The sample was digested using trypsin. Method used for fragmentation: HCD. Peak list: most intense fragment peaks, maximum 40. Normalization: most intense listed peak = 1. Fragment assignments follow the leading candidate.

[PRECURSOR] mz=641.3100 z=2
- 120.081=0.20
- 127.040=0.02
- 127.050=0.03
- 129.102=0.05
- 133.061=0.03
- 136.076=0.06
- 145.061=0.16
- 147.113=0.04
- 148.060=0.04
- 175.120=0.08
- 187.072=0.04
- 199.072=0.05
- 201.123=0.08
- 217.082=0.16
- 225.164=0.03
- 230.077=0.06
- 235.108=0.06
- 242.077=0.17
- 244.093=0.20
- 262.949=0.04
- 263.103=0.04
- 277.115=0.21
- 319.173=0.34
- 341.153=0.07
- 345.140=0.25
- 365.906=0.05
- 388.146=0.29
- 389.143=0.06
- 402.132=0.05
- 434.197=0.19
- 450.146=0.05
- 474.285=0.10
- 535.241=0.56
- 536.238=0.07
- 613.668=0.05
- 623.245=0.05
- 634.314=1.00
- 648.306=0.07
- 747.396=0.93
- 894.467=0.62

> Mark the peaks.
175.120	y1
319.173	y3
434.197	y4
535.241	y5
634.314	y6
747.396	y7
894.467	y8
145.061	b1
388.146	b3
648.306	b5
242.077	b2-H2O
199.072	int(TD-H2O)
201.123	int(VT)
217.082	int(TD)
244.093	int(DQ)
120.081	imm(F)

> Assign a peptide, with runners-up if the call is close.
(carb)-TDQFLVTDSGR - 99%

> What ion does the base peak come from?
The signal at m/z 634.314 corresponds to y6, namely the last 6 residues (VTDSGR), charge 1+.

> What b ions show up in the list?
b1, b3 and b5.